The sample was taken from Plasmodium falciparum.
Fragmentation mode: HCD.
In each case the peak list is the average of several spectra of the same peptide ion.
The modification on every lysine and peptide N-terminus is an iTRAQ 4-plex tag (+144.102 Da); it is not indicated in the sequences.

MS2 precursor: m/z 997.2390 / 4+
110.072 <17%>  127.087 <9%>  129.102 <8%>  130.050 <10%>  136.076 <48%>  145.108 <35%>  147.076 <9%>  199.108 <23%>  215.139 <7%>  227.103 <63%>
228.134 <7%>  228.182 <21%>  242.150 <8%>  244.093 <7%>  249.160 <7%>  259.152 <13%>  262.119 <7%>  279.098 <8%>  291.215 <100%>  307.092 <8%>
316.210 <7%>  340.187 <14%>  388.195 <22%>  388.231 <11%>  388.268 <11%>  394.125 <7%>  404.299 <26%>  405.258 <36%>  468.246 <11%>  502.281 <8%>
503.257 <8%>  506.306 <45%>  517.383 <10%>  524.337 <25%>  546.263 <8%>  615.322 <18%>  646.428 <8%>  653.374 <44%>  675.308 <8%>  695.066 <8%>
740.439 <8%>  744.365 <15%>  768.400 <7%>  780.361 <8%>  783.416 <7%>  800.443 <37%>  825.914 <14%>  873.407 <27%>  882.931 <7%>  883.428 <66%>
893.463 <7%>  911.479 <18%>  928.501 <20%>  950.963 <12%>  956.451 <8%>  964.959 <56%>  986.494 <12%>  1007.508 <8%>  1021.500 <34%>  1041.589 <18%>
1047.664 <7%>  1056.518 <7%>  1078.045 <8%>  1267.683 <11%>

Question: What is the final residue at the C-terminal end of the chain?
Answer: Residue: lysine (K).

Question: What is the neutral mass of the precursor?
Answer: It is 3984.927 Da, since (m/z − 1.00728) × 4 gives that value.

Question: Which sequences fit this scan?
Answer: NELNEEIYNKDDYIIYDDGNPEIQFFTNK, 99%

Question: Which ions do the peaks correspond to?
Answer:
y1 291.215
y2 405.258
y3 506.306
y4 653.374
y5 800.443
y6 928.501
y7 1041.589
y9 1267.683
b1 259.152
b2 388.195
b4 615.322
b5 744.365
b6 873.407
b7 986.494
b10^2 768.400
b11^2 825.914
b12^2 883.428
b13^2 964.959
b14^2 1021.500
b15^2 1078.045
y2-17 388.231
y5-17 783.416
y6-17 911.479
b13-17^2 956.451
internal PE-28 199.108
internal PE 227.103
internal LN 228.134
internal IQ 242.150
internal NE 244.093
internal DY 279.098
internal PEI 340.187
internal DDY 394.125
internal PEIQ 468.246
internal NKD 502.281
internal KDD 503.257
Y immonium 136.076
cleaved tag 145.108